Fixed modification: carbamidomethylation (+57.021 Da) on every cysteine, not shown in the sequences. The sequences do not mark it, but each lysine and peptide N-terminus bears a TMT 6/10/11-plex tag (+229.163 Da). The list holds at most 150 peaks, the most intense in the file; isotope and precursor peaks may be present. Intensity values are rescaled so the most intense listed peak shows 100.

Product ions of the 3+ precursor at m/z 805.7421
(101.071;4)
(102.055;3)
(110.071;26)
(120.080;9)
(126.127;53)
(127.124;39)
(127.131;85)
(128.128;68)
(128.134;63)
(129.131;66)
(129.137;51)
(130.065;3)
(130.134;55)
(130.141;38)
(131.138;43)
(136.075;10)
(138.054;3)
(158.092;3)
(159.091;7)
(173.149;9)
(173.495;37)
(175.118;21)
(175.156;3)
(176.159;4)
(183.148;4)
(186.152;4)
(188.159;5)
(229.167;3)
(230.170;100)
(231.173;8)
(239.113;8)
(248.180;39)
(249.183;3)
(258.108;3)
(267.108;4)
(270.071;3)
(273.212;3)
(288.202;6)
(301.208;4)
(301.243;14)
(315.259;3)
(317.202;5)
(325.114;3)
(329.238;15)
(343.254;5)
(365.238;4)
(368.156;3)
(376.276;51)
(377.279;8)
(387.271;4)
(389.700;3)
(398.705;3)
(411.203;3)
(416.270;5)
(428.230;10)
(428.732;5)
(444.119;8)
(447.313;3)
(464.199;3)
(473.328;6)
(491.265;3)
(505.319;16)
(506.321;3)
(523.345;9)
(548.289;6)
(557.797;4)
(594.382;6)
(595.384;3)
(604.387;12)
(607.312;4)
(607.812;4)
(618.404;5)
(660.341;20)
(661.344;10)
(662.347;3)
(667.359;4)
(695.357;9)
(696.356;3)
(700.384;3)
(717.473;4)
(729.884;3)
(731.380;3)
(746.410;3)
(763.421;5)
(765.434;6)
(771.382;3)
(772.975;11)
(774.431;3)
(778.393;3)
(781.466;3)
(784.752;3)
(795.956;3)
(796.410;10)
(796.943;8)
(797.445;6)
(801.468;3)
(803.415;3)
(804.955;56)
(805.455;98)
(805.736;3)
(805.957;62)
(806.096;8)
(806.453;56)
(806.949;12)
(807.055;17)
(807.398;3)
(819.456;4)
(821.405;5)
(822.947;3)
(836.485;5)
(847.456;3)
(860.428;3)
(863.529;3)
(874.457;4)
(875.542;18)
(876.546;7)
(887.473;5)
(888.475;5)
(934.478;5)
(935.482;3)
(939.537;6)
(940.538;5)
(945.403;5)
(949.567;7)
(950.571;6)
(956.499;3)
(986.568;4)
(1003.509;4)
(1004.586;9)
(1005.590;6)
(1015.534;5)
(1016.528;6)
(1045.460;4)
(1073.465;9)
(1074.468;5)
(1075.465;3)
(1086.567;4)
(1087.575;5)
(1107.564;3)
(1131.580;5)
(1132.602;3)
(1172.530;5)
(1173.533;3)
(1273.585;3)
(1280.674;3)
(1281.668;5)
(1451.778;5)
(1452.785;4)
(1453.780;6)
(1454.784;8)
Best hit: RPEQDTWAAQEQELESLR
Estimated confidence: 0.90
Monoisotopic mass: 2414.2029 Da
Precursor error: +0.6 ppm
Explained intensity: 42%
Residues the ladder does not order: R1-D5, W7-A8, E13-S16
Fragment ions: 175.118: y1 +R, 288.202: y2 +L, 746.410: y6, 874.457: y7 +Q, 1003.509: y8 +E, 1131.580: y9 +Q, 428.230: b5++, 956.499: b6 +T, 607.312: b8++ +WA, 771.382: b11++ +AQE, 158.092: y1-NH3, 805.736: p+++, 101.071: imm. Q, 102.055: imm. E, 159.091: imm. W, 230.170: intact tag, 126.127: reporter, 127.124: reporter, 127.131: reporter, 128.128: reporter, 128.134: reporter, 129.131: reporter, 129.137: reporter, 130.134: reporter, 130.141: reporter, 131.138: reporter, 231.173: intact tag 13C, 428.732: b5++ 13C, 607.812: b8++ 13C
Probably mixed in: VSEDLNQAFK, 2+, precursor 804.95. Ions: 376.276: y1, 416.270: b2, 523.345: y2, 594.382: y3, 660.341: b4, 836.485: y5, 887.473: b6, 949.567: y6, 1086.567: b8, 1280.674: y9

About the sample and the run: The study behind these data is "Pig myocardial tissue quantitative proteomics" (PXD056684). Origin (species): Sus scrofa domesticus. Sample conditions: strain: Large White; material: myocardial tissue. The protease here was trypsin. Mass spectrometer Orbitrap Fusion, fragmentation HCD.